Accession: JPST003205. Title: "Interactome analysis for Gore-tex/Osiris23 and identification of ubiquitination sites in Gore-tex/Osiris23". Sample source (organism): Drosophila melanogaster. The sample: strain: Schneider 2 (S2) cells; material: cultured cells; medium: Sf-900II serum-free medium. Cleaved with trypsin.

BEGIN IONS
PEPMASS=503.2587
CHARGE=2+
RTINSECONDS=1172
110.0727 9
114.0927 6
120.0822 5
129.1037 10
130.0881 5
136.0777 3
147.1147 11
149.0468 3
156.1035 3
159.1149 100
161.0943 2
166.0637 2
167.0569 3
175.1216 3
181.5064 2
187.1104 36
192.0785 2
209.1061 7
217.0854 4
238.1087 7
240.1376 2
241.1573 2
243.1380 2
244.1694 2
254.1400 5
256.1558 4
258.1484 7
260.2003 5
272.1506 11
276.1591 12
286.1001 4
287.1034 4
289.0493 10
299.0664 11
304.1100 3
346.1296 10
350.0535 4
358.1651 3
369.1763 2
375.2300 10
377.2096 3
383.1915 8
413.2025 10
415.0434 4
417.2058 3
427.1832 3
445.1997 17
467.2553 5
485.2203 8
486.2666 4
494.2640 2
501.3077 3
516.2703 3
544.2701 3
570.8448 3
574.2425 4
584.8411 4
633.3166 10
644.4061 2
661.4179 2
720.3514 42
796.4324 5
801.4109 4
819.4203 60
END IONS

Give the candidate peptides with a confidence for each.
SVVSEEVEK
How sure: 0.99
Other possibilities: nothing close

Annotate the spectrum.
129.1037 y1-H2O, 130.0881 y1-NH3, 147.1147 y1, 159.1149 a2, 187.1104 b2, 217.0854 int. SE, 258.1484 y2-H2O, 276.1591 y2, 346.1296 int. SEE, 358.1651 int. EEV, 375.2300 y3, 445.1997 int. VSEE, 486.2666 y4-H2O, 494.2640 parent-H2O++, 633.3166 y5, 720.3514 y6, 801.4109 y7-H2O, 819.4203 y7

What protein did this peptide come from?
Ribosomal L1 domain-containing protein CG13096 (CG13096, Q9VLK2), residues 283 to 291.

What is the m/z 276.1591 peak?
m/z 276.1591 = y2; the last 2 residues (EK), charge 1+.

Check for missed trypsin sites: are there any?
It has none.